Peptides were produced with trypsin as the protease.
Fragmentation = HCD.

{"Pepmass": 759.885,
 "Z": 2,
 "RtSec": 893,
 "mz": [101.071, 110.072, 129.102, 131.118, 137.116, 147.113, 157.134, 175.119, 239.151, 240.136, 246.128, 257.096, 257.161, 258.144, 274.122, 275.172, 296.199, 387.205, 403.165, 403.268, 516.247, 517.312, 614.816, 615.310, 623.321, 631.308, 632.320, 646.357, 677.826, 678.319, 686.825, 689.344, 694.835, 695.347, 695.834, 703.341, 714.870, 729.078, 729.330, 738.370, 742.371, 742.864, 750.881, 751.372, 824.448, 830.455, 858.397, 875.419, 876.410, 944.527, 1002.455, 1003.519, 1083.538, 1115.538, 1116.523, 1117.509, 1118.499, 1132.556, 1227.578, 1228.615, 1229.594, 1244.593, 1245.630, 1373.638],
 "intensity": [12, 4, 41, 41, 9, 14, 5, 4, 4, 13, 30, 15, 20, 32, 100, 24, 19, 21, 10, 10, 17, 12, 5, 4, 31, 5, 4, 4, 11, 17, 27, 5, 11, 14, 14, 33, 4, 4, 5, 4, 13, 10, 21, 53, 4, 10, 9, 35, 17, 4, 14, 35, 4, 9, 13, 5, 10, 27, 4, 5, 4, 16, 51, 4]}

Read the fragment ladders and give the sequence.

Given a precursor m/z of 759.885 and a charge of 2+, the neutral mass equals 1517.755 Da.

y series | from C-terminus | start H2O + H+ (19.018):
y1 147.113: +128.095 = K
y2 275.172: +128.059 = Q
y3 403.268: +128.096 = K
y4 517.312: +114.044 = N
y5 646.357: +129.045 = E
y7 875.419: +229.062 = a gap, perhaps D + N
y8 1003.519: +128.100 = K
y9 1132.556: +129.037 = E
y10 1245.630: +113.074 = L/I
Between the last y ion and the whole peptide (MH+): 273.13 = a gap, perhaps C(+57.02) + L/I

b ladder, starting at 1.007 for a proton, read from the N-terminus:
b2 274.122: +273.115 = a gap, perhaps C(+57.02) + L/I, or S + W
b3 387.205: +113.083 = L/I
b4 516.247: +129.042 = E
b? 1002.455: +486.208 = a gap, not read here
b? 1244.593: +242.138 = a gap, perhaps E + L/I, or K + N
MH+ - H2O - last b ion: 256.16 = a gap, perhaps K + Q

That gives [gap 273.115]LEK[gap 229.062]ENKQK; these steps do not settle the rest. Read L as L or I.

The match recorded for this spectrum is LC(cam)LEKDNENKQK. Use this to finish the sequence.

273.115 Da is LC(cam), whose residues add up to 273.115.
229.062 Da is DN, whose residues add up to 229.070.
Its calculated mass is 1517.751 Da, and the precursor gives 1517.755.

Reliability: 99%
Matched peaks: imm(Q) at 101.071 | y1-H2O at 129.102 | y1 at 147.113 | a2 at 246.128 | y2-H2O at 257.161 | y2-NH3 at 258.144 | b2 at 274.122 | y2 at 275.172 | b3 at 387.205 | int C(cam)LE at 403.165 | y3 at 403.268 | b4 at 516.247 | y4 at 517.312 | y10-NH3²⁺ at 614.816 | y10²⁺ at 623.321 | y5 at 646.357 | b11-H2O²⁺ at 677.826 | b11-NH3²⁺ at 678.319 | b11²⁺ at 686.825 | y11-NH3²⁺ at 694.835 | y11²⁺ at 703.341 | precursor-H2O²⁺ at 750.881 | precursor-NH3²⁺ at 751.372 | y7-NH3 at 858.397 | y7 at 875.419 | b8 at 1002.455 | y8 at 1003.519 | y9-NH3 at 1115.538 | y9 at 1132.556 | b10-NH3 at 1227.578 | y10-NH3 at 1228.615 | b10 at 1244.593 | y10 at 1245.630